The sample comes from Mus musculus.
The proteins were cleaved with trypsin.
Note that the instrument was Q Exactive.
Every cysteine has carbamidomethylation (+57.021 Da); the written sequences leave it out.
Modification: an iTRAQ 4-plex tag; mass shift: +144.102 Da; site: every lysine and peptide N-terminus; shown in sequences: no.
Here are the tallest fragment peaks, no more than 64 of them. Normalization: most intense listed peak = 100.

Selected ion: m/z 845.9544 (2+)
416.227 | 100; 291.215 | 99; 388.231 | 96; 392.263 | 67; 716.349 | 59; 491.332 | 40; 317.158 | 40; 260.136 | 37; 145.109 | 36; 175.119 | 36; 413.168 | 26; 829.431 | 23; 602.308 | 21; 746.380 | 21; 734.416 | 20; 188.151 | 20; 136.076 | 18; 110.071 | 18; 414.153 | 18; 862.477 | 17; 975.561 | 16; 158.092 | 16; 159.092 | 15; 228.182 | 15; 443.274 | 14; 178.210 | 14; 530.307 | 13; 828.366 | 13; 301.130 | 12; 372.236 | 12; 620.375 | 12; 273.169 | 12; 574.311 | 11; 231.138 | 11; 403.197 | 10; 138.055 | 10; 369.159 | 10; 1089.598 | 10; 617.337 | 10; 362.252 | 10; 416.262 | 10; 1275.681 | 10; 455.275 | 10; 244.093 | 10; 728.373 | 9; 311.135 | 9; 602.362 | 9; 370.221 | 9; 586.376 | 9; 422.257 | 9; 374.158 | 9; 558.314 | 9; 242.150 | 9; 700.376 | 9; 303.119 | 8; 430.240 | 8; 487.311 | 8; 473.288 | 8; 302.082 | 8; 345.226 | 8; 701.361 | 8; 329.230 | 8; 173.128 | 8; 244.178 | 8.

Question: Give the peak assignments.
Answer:
- 416.227: b3
- 291.215: y1
- 388.231: a3
- 392.263: y2
- 716.349: b5
- 491.332: y3
- 317.158: b2
- 260.136: b1
- 145.109: intact tag
- 829.431: b6
- 602.308: b4
- 734.416: y5
- 862.477: y6
- 975.561: y7
- 159.092: Imm-W
- 301.130: internal-WN
- 620.375: y4
- 574.311: a4
- 1089.598: y8
- 1275.681: y9
- 244.093: internal-NE
- 602.362: y4-H2O
- 242.150: internal-LQ

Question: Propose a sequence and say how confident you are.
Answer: DGVWNLQNEVTK - confident

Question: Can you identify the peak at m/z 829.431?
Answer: m/z 829.431 represents b6, namely the first 6 residues (DGVWNL), charge 1+.

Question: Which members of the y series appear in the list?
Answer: y1, y2, y3, y4, y5, y6, y7, y8 and y9.

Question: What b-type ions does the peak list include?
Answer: b1, b2, b3, b4, b5 and b6.